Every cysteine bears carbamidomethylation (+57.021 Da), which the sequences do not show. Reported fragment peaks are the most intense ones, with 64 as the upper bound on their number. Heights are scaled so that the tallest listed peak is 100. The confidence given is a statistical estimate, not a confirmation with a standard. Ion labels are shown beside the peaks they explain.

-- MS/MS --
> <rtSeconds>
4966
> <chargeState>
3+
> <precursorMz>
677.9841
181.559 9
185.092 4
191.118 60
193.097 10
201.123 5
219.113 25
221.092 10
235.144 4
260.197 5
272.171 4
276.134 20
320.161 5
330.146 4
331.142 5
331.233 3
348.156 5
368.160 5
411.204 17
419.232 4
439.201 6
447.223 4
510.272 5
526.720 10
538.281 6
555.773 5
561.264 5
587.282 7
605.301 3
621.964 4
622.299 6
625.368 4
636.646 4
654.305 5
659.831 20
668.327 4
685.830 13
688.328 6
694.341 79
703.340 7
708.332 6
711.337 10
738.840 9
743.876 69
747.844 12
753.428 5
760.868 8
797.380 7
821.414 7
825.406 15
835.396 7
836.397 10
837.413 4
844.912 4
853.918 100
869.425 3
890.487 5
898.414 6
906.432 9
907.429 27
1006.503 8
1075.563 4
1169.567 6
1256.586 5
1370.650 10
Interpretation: unassigned
Neutral mass: 2030.930 Da

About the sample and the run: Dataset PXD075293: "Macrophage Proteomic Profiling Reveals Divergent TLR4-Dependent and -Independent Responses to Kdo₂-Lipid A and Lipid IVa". The sample derives from Mus musculus. Experimental condition: strain: immortalized bone-marrow-derived macrophages (iBMDM); material: cells; genotype: wild type; treatment: Pam3CSK4 priming then transfected Kdo2-lipid A (double stimulation); time: 6 h priming then 24 h transfection. The sample was digested using trypsin. Mass spectrometer: LTQ Orbitrap Elite. Fragmentation method: HCD.